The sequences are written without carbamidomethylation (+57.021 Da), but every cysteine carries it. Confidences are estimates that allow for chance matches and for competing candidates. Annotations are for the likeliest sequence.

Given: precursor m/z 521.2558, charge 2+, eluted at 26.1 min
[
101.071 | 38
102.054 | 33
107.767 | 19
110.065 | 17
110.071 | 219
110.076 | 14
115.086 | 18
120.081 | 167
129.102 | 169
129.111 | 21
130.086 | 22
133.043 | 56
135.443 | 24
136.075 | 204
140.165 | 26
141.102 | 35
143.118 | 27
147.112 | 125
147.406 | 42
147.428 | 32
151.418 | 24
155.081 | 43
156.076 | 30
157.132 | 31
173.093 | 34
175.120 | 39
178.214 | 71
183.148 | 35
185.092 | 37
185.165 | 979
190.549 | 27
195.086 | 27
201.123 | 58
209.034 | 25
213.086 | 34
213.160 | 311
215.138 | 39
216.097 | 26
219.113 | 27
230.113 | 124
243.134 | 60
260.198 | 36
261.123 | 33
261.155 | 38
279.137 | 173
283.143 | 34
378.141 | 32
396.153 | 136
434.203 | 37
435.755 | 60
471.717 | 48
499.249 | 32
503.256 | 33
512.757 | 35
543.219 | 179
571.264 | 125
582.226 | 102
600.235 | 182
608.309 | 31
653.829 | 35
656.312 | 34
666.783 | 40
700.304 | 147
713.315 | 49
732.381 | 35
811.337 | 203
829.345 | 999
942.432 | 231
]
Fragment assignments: 230.113 is y2, 434.203 is y4, 571.264 is y5, 700.304 is y6, 829.345 is y7, 942.432 is y8, 471.717 is y8++, 213.160 is b2, 608.309 is b5, 213.086 is y2-NH3, 811.337 is y7-H2O, 185.165 is a2, 155.081 is GP internal, 215.138 is IE-CO internal, 243.134 is IE internal, 378.141 is EEH-H2O internal, 396.153 is EEH internal, 543.219 is EEHF internal, 102.054 is imm(E), 110.071 is imm(H), 120.081 is imm(F)
Candidate peptides: {"VIEEHFGPN": 0.99}
Chemical formula: C47H68N12O15 | Precursor mass error: +4.2 ppm | Bond coverage: 6 of 8 | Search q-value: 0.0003 | Measured neutral mass: 1040.497 Da | Termini: one end was not made by the enzyme | Residues whose order the peaks leave open: F6-G7, P8-N9

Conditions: Recorded for this sample: run type: standard; material: synthetic tryptic peptide pool. Instrument: Orbitrap Fusion ETD; fragmentation: HCD. Source: synthetic peptides.